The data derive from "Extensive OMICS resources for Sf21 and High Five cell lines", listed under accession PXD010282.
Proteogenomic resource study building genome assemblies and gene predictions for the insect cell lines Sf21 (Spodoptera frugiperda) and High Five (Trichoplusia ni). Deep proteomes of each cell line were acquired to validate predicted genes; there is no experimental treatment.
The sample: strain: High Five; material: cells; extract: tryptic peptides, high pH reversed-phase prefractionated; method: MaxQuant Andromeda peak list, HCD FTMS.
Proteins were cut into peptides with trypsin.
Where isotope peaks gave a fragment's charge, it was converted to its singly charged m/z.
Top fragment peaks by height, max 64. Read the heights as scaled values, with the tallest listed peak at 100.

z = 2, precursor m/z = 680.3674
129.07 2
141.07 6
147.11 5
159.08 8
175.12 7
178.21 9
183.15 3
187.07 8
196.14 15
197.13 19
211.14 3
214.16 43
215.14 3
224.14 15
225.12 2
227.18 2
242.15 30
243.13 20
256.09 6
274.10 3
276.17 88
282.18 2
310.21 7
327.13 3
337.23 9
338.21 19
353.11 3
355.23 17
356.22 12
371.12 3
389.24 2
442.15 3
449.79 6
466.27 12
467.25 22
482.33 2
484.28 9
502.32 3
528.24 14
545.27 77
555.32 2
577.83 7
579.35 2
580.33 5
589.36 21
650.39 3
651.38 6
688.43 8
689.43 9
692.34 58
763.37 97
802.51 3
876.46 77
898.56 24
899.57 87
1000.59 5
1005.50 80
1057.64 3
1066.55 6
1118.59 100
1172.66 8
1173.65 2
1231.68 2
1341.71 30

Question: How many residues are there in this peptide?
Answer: It has 12 residues.

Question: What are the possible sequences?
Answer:
1. QLLELAFPGDTR [99%]

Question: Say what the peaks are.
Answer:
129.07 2 ?
141.07 6 ?
147.11 5 ?
159.08 8 ?
175.12 7 y1
178.21 9 ?
183.15 3 ?
187.07 8 ?
196.14 15 ?
197.13 19 ?
211.14 3 ?
214.16 43 a2
215.14 3 int LE-CO
224.14 15 b2-H2O
225.12 2 b2-NH3
227.18 2 int LL
242.15 30 b2
243.13 20 int LE
256.09 6 int GDT-H2O
274.10 3 int GDT
276.17 88 y2
282.18 2 ?
310.21 7 ?
327.13 3 ?
337.23 9 b3-H2O
338.21 19 b3-NH3
353.11 3 ?
355.23 17 b3
356.22 12 int LLE
371.12 3 ?
389.24 2 ?
442.15 3 ?
449.79 6 ?
466.27 12 b4-H2O
467.25 22 b4-NH3
482.33 2 ?
484.28 9 b4
502.32 3 ?
528.24 14 y5-NH3
545.27 77 y5
555.32 2 ?
577.83 7 ?
579.35 2 b5-H2O
580.33 5 b5-NH3
589.36 21 ?
650.39 3 b6-H2O
651.38 6 ?
688.43 8 ?
689.43 9 ?
692.34 58 y6
763.37 97 y7
802.51 3 ?
876.46 77 y8
898.56 24 ?
899.57 87 ?
1000.59 5 ?
1005.50 80 y9
1057.64 3 ?
1066.55 6 b10-H2O
1118.59 100 y10
1172.66 8 ?
1173.65 2 ?
1231.68 2 y11
1341.71 30 ?